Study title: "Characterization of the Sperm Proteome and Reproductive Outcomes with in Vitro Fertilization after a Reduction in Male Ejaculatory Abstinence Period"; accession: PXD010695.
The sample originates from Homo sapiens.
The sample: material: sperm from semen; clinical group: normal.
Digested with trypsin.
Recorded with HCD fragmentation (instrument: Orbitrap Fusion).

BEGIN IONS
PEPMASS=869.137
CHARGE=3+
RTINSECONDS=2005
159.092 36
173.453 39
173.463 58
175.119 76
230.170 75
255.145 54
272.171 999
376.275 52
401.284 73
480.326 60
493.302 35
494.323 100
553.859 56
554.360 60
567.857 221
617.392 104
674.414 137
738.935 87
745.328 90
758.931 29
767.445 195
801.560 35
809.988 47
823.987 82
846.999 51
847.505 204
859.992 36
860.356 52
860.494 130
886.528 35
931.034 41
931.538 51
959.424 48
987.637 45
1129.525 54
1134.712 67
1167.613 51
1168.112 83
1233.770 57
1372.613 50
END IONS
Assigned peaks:
* 175.119 = y1
* 272.171 = y2
* 745.328 = y6
* 860.356 = y7
* 959.424 = y8
* 1129.525 = y10
* 1372.613 = y12
* 801.560 = b3
* 401.284 = b3++
* 987.637 = b4
* 494.323 = b4++
* 1134.712 = b5
* 567.857 = b5++
* 1233.770 = b6
* 617.392 = b6++
* 674.414 = b7++
* 738.935 = b8++
* 767.445 = b9++
* 823.987 = b10++
* 931.034 = b12++
* 1167.613 = b16++
* 255.145 = y2-NH3
* 758.931 = b9-NH3++
* 159.092 = imm(W)
* 230.170 = cleaved tag
* 931.538 = b12++ 13C
* 1168.112 = b16++ 13C
Rank 1: [TMT6plex]-K[TMT6plex]LTWFVNEGLVDGWDDPR
P(correct): 99%
Mods: a TMT 6/10/11-plex tag on the N-terminus and a TMT 6/10/11-plex tag on K1; Elemental formula: C115[13C]8H183N27[15N]2O33; Share of listed intensity explained: 78%; Cleavages seen: 12 of 17; Taxon: Homo sapiens; Measured neutral mass: 2604.389 Da; Residues whose order the peaks leave open: K1-T3, G13-D16